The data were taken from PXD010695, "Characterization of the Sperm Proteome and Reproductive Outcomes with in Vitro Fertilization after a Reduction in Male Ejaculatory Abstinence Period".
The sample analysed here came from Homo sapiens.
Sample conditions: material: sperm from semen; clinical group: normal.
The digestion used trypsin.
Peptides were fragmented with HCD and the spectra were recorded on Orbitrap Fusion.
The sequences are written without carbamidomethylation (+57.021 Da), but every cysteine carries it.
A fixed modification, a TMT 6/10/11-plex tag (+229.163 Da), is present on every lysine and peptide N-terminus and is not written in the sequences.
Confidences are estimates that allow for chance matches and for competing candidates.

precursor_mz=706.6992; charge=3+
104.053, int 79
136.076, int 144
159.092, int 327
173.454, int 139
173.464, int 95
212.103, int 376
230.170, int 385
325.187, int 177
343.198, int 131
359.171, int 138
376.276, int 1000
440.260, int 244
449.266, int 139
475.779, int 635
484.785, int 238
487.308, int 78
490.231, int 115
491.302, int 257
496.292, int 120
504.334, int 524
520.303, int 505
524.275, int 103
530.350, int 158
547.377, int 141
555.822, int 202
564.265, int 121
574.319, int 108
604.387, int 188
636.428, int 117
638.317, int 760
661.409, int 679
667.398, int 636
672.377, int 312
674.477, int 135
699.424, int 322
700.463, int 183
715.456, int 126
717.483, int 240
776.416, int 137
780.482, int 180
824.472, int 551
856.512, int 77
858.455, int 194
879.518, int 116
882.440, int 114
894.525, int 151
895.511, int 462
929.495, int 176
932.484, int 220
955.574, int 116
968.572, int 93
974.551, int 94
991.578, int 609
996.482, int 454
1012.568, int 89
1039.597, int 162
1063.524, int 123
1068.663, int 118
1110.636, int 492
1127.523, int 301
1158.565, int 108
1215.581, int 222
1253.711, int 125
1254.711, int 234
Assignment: FM(ox)NPFNMPNLYQK
Est. probability: 99%
Not ruled out: n/a
Modified residues: oxidation on M2
Chemical formula: C92[13C]8H150N20[15N]2O24S2
Bonds covered: 10 of 12
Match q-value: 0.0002
From protein: Stress-induced-phosphoprotein 1 (STIP1, P31948)
Taxon: Homo sapiens
Order not fixed by the main ion series: F1-M2, P4-F5
Ions assigned:
mz,ion
376.276,y1
638.317,b3
667.398,y3
991.578,y6
504.334,y2
996.482,b6
230.170,whole tag
1127.523,b7
932.484,b6-CH4SO
780.482,y4
325.187,internal PNL
894.525,y5
136.076,imm Y
359.171,internal NPF
1063.524,b7-CH4SO
496.292,y6^2
882.440,b5
574.319,b3-CH4SO
524.275,b2
974.551,y6-NH3
104.053,imm M
487.308,y2-NH3